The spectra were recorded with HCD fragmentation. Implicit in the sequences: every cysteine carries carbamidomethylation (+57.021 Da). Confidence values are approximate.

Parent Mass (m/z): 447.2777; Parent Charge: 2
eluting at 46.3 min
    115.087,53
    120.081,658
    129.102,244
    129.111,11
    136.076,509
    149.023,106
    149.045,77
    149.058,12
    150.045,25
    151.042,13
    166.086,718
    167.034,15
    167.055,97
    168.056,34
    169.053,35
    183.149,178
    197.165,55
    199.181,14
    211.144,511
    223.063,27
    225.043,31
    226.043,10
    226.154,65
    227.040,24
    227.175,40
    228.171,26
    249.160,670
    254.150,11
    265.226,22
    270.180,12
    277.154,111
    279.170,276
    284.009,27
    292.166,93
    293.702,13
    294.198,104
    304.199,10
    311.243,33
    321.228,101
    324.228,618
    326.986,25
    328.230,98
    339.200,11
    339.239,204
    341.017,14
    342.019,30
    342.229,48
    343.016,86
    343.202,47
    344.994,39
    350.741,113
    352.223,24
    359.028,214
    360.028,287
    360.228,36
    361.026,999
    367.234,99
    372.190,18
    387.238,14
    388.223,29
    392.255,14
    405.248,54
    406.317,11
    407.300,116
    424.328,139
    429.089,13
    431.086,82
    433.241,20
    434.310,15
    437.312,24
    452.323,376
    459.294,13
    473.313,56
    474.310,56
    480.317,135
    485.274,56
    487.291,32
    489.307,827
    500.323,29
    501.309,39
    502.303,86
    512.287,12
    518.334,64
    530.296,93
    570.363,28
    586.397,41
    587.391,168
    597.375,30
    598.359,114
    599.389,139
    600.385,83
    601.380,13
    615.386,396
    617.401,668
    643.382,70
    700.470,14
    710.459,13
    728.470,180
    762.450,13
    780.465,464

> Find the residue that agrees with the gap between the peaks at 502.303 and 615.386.
Here the gap is 113.083, a match for leucine or isoleucine (L/I) with its residue mass of 113.084.

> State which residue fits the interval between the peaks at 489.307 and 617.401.
The residue mass of lysine (K) is 128.095, which matches the gap of 128.094.

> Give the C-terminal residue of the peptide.
That is phenylalanine (F).

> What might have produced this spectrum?
IYKPLLF
Probability correct: 99%

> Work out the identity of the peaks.
166.086 [y1], 279.170 [y2], 392.255 [y3], 489.307 [y4], 617.401 [y5], 780.465 [y6], 277.154 [b2], 405.248 [b3], 502.303 [b4], 615.386 [b5], 728.470 [b6], 387.238 [b3-H2O], 388.223 [b3-NH3], 485.274 [b4-NH3], 597.375 [b5-H2O], 598.359 [b5-NH3], 710.459 [b6-H2O], 249.160 [a2], 474.310 [a4], 587.391 [a5], 700.470 [a6], 183.149 [int(PL-CO)], 199.181 [int(LL-CO)], 211.144 [int(PL)], 226.154 [int(KP)], 227.175 [int(LL)], 292.166 [int(YK)], 324.228 [int(PLL)], 339.239 [int(KPL)], 452.323 [int(KPLL)], 120.081 [immonium F], 136.076 [immonium Y]

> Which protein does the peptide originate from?
U3 small nucleolar RNA-associated protein 4 homolog (UTP4, Q969X6), residues 646 to 652.

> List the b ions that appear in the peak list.
b2, b3, b4, b5 and b6.

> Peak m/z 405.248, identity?
That peak, m/z 405.248, is b3: the first 3 residues (IYK), charge 1+.